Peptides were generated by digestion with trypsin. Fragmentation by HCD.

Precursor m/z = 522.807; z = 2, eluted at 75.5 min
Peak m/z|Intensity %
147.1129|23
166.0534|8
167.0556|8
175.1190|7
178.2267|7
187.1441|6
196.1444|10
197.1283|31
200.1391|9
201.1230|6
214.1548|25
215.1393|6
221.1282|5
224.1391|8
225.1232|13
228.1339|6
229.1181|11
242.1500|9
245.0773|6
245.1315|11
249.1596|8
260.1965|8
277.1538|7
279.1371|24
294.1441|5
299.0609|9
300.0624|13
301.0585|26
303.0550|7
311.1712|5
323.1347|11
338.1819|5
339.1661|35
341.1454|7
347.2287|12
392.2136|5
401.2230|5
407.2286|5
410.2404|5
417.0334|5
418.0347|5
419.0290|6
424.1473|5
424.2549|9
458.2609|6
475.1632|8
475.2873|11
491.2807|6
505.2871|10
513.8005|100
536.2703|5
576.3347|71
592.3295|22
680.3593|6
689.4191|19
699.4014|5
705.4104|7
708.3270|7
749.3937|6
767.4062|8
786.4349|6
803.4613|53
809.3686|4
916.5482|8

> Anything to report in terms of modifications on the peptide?
No, none to report.

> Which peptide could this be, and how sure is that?
QLNITQSIK
Assignment confidence: high, 99%

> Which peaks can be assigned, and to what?
513.8005: precursor-H2O 2+, 576.3347: y5, 803.4613: y7, 339.1661: b3-NH3, 197.1283: internal IT-H2O, 214.1548: a2, 147.1129: y1, 689.4191: y6, 225.1232: b2-NH3, 347.2287: y3, 475.2873: y4, 200.1391: internal LN-CO, 242.1500: b2, 767.4062: b7-H2O, 916.5482: y8, 260.1965: y2, 224.1391: b2-H2O, 215.1393: internal IT, 201.1230: internal SI, 786.4349: y7-NH3, 458.2609: y4-NH3, 187.1441: internal IT-CO, 228.1339: internal LN, 338.1819: b3-H2O

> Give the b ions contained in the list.
b2.

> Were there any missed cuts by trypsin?
None present.

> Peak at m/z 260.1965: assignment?
m/z: 260.1965 | Ion: y2 | Description: the last 2 residues (IK), charge 1+

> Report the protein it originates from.
PHD finger protein 3 (Phf3, B2RQG2), residues 438 to 446.